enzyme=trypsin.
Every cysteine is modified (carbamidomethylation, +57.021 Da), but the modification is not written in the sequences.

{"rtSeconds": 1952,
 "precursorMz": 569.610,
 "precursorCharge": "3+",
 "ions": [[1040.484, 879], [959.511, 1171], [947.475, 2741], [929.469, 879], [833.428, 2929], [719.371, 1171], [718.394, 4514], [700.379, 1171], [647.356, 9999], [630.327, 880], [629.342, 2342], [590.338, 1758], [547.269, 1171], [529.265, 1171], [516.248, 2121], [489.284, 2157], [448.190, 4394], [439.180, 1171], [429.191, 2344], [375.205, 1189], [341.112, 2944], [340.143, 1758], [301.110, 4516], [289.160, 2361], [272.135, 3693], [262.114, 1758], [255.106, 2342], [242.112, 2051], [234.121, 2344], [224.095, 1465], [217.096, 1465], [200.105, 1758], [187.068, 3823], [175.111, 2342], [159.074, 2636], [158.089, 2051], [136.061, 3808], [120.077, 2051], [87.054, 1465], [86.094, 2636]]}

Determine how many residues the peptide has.
Length: 16 residues.

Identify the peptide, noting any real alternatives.
* DANFIAQNDAGTTVNR | 0.99

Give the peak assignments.
y2: 289.160
y4: 489.284
y5: 590.338
y6: 647.356
y7: 718.394
y8: 833.428
y9: 947.475
y12^2+: 630.327
b2: 187.068
b3: 301.110
b4: 448.190
y1-NH3: 158.089
y2-NH3: 272.135
y6-H2O: 629.342
y7-H2O: 700.379
y9-H2O: 929.469
y10-H2O^2+: 529.265
a2: 159.074
internal AQ: 200.105
internal NFI: 375.205
immonium L/I: 86.094
immonium N: 87.054